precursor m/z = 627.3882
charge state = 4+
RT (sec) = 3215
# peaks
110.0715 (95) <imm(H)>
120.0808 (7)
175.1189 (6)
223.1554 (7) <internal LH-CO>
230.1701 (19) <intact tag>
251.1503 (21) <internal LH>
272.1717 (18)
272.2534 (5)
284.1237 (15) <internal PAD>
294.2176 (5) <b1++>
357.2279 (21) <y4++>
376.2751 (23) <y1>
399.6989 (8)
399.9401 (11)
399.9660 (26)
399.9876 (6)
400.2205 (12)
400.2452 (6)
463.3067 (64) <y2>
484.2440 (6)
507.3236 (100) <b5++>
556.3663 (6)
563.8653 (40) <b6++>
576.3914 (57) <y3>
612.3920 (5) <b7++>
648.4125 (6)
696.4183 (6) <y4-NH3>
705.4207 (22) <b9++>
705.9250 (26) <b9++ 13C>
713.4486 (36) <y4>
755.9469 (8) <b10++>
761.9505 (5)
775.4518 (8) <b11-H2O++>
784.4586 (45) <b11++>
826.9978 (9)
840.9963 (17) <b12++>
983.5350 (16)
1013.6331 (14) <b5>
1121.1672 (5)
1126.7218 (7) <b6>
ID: [+229.1629]-K[+229.1629]LPTDLPADTGILHLSK[+229.1629]
How sure: very strong, 99%
PTMs: a TMT 6/10/11-plex tag on the N-terminus, a TMT 6/10/11-plex tag on K1 and a TMT 6/10/11-plex tag on K17; Molecular formula: C106[13C]12H199N24[15N]3O31

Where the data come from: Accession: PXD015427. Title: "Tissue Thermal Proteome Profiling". This sample is of Rattus norvegicus origin. Digestion enzyme: trypsin. Acquisition details: instrument Q Exactive, fragmentation HCD.